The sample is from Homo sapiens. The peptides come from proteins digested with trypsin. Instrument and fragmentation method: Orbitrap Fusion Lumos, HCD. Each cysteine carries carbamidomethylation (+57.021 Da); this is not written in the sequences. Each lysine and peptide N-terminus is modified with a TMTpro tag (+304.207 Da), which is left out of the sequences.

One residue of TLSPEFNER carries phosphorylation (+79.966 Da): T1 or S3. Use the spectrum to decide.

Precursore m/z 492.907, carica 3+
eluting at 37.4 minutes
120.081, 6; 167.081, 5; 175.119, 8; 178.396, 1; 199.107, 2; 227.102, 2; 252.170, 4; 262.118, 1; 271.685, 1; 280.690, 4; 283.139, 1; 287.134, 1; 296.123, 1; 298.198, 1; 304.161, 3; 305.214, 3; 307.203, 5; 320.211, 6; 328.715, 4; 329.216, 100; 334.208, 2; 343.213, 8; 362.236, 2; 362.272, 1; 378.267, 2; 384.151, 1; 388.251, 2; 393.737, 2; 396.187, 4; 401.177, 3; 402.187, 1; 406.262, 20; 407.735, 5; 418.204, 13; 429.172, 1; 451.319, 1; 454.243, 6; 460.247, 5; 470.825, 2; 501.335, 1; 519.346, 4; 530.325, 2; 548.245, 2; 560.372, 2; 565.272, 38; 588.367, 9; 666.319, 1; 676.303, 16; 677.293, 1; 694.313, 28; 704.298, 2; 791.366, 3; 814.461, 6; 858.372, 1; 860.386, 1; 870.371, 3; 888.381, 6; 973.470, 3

S3 bears the modification, and the peptide is TLS[Phospho]PEFNER. Agreement with b1 at 406.262 and b2 at 519.346 is found for S3 but not for T1.

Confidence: very high
Matched peaks: 120.081 immonium F; 175.119 y1; 199.107 internal PE-CO; 227.102 internal PE; 262.118 internal FN; 283.139 y4^2; 287.134 y2-NH3; 304.161 y2; 305.214 tag ion; 378.267 a1; 396.187 y6^2; 401.177 y3-NH3; 406.262 b1; 418.204 y3; 460.247 precursor-H3PO4^3; 501.335 b2-H2O; 519.346 b2; 548.245 y4-NH3; 565.272 y4; 588.367 b3-H3PO4; 676.303 y5-H2O; 677.293 y5-NH3; 694.313 y5; 791.366 y6; 814.461 b5-H3PO4; 860.386 y7-H3PO4; 973.470 y8-H3PO4